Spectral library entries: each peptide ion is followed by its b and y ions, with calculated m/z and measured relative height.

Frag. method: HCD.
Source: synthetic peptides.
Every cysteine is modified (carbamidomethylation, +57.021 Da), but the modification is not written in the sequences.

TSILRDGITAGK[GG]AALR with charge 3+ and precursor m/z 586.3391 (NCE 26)
[
175.119[140] <y1>
189.087[230] <b2>
288.203[110] <y2>
302.171[70] <b3>
359.240[230] <y3>
365.222[330] <y6 2+>
400.741[240] <y7 2+>
415.255[80] <b4>
428.748[90] <b8 2+>
430.277[530] <y4>
451.264[590] <y8 2+>
479.272[260] <b9 2+>
543.301[100] <b11 2+>
664.370[100] <b12 2+>
671.881[90] <y12 2+>
672.415[100] <y5>
686.383[90] <b6>
728.423[370] <y13 2+>
729.437[1000] <y6>
743.405[210] <b7>
784.965[510] <y14 2+>
800.474[490] <y7>
828.481[300] <y15 2+>
856.489[560] <b8>
901.521[300] <y8>
957.536[290] <b9>
1028.573[210] <b10>
]

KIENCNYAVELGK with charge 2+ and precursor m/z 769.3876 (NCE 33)
[
147.113[282] <y1>
204.134[1000] <y2>
242.186[128] <b2>
317.218[654] <y3>
371.229[141] <b3>
380.176[13] <b6 2+>
446.261[462] <y4>
461.708[128] <b7 2+>
485.272[51] <b4>
497.227[103] <b8 2+>
545.329[205] <y5>
546.761[26] <b9 2+>
611.282[13] <b10 2+>
616.366[192] <y6>
645.302[26] <b5>
759.345[77] <b6>
779.430[90] <y7>
893.473[77] <y8>
922.409[115] <b7>
993.446[269] <b8>
1053.503[90] <y9>
1092.514[192] <b9>
1167.546[128] <y10>
1221.557[244] <b10>
1296.589[244] <y11>
1334.641[64] <b11>
1391.662[26] <b12>
1409.673[90] <y12>
]

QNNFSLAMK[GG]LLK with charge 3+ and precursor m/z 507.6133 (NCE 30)
[
147.113[430] <y1>
243.109[70] <b2>
260.197[290] <y2>
308.213[40] <y4 2+>
357.152[100] <b3>
373.281[290] <y3>
373.733[190] <y5 2+>
409.252[230] <y6 2+>
465.794[50] <y7 2+>
504.220[150] <b4>
509.310[50] <y8 2+>
582.844[40] <y9 2+>
591.252[300] <b5>
615.419[660] <y4>
639.866[20] <y10 2+>
704.336[110] <b6>
746.459[830] <y5>
775.373[70] <b7>
817.496[1000] <y6>
906.414[40] <b8>
930.581[160] <y7>
1017.612[110] <y8>
1164.681[20] <y9>
]

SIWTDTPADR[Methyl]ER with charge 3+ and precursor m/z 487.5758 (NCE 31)
[
175.119[60] <y1>
201.123[100] <b2>
237.643[50] <y3 2+>
304.162[10] <y2>
379.201[90] <y6 2+>
429.725[570] <y7 2+>
474.278[50] <y3>
487.239[190] <y8 2+>
537.762[370] <y9 2+>
630.802[1000] <y10 2+>
757.395[20] <y6>
]

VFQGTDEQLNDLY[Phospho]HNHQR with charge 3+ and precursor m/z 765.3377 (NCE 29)
[
175.119[20] <y1>
247.144[250] <b2>
303.178[20] <y2>
346.173[10] <y5 2+>
375.203[90] <b3>
432.224[20] <b4>
440.236[50] <y3>
467.688[20] <y6 2+>
524.230[40] <y7 2+>
554.279[70] <y4>
581.743[40] <y8 2+>
638.765[130] <y9 2+>
691.338[70] <y5>
695.307[160] <y10 2+>
759.336[70] <y11 2+>
823.857[160] <y12 2+>
881.371[190] <y13 2+>
931.895[150] <y14 2+>
934.368[90] <y6>
960.405[1000] <y15 2+>
1024.435[50] <y16 2+>
1047.452[50] <y7>
1097.969[80] <y17 2+>
1162.479[20] <y8>
1276.522[60] <y9>
1389.606[20] <y10>
]

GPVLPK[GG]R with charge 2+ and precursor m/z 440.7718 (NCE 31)
[
155.081[380] <b2>
175.119[90] <y1>
254.150[330] <b3>
367.234[40] <b4>
412.261[30] <y6 2+>
417.257[20] <y2>
514.310[1000] <y3>
627.394[450] <y4>
726.462[240] <y5>
]

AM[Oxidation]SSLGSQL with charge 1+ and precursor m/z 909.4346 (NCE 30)
[
219.080[1000] <b2>
260.160[507] <y2>
306.112[667] <b3>
347.193[261] <y3>
393.144[638] <b4>
404.214[261] <y4>
506.228[478] <b5>
517.298[580] <y5>
563.249[275] <b6>
650.281[246] <b7>
691.362[261] <y7>
778.340[217] <b8>
838.398[29] <y8>
]

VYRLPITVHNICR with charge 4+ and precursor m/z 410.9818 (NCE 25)
[
175.119[10] <y1>
210.124[10] <b3 2+>
266.666[20] <b4 2+>
315.192[150] <b5 2+>
335.150[30] <y2>
338.183[10] <y8 3+>
350.171[220] <y5 2+>
370.534[40] <y9 3+>
399.706[40] <y6 2+>
419.240[50] <b3>
448.234[40] <y3>
450.229[230] <y7 2+>
460.263[130] <y11 3+>
506.771[80] <y8 2+>
514.617[1000] <y12 3+>
532.324[100] <b4>
555.298[80] <y9 2+>
562.277[130] <y4>
699.336[100] <y5>
798.404[20] <y6>
843.509[50] <b7>
899.452[20] <y7>
]